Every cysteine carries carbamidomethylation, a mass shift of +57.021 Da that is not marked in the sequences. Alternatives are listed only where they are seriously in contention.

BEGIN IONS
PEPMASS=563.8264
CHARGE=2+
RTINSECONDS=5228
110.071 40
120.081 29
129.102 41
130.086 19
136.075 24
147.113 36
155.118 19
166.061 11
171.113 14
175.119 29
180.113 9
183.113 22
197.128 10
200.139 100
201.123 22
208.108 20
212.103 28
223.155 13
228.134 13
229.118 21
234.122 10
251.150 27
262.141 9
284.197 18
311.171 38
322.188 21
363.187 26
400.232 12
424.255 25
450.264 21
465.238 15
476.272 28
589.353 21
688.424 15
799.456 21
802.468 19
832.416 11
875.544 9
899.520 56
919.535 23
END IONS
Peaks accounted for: y1 +K at 147.113; y3 +SE at 363.187; y4 +I at 476.272; y5 +I at 589.353; y6 +V at 688.424; y7 +N at 802.468; y8 +P at 899.520; y8(2+) at 450.264; b2 +NL at 228.134; y1-18 at 129.102; y1-17 at 130.086; a2 at 200.139; int. PNV at 311.171; int. LPNV at 424.255
Sequence: NLPNVIISEK (almost certain, 99%)
Elemental formula: C50H87N13O16; Theoretical neutral mass: 1125.6394 Da; Matched intensity: 49%; Measured neutral mass: 1125.638 Da; Residues whose order the peaks leave open: N1-L2, S8-E9

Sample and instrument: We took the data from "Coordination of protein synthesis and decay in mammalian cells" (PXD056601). The sample comes from Mus musculus. For digestion, trypsin was used. For these measurements the instrument was Orbitrap Exploris 480 and fragmentation was done by HCD.